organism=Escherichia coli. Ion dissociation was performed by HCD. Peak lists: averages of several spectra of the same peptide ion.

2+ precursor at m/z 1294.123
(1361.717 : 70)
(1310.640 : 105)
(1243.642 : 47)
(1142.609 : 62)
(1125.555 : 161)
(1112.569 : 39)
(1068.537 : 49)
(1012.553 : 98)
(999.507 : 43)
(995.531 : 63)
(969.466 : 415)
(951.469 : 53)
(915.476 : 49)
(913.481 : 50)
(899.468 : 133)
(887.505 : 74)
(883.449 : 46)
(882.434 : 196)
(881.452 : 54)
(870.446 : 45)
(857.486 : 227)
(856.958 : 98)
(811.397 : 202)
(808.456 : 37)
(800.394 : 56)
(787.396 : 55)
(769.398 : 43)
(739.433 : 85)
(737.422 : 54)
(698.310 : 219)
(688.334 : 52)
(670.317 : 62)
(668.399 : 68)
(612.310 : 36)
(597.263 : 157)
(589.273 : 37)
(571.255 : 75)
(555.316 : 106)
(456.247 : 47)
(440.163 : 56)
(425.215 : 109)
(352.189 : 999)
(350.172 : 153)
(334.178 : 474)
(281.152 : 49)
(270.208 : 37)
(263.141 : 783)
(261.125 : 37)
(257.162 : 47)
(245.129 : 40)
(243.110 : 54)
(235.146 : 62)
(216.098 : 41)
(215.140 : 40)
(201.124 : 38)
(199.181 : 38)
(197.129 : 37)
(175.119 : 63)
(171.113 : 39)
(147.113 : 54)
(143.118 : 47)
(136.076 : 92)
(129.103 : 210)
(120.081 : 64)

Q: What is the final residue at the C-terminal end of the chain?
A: Arginine [R].

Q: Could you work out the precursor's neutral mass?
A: 2586.231 Da, obtained as 2 × (m/z − 1.00728).

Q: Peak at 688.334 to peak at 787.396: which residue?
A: With a residue mass of 99.068, valine (V) matches the gap of 99.062.

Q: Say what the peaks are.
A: [(175.119, "y1"), (425.215, "y3"), (597.263, "y5"), (698.310, "y6"), (811.397, "y7"), (882.434, "y8"), (969.466, "y9"), (1068.537, "y10"), (1125.555, "y11"), (1310.640, "y13"), (589.273, "b6"), (688.334, "b7"), (787.396, "b8"), (571.255, "b6-H2O"), (670.317, "b7-H2O"), (769.398, "b8-H2O"), (870.446, "b9-H2O"), (1112.569, "b11-H2O"), (216.098, "int. GTG"), (243.110, "int. GQG"), (136.076, "imm. Y"), (883.449, "y8 13C")]

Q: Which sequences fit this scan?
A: EMGTGLVVTELM[+15.9949]GQGVSAITGDYSR
Certainty: almost certain, 99%
Close rivals: none

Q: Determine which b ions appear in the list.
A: b6, b7 and b8.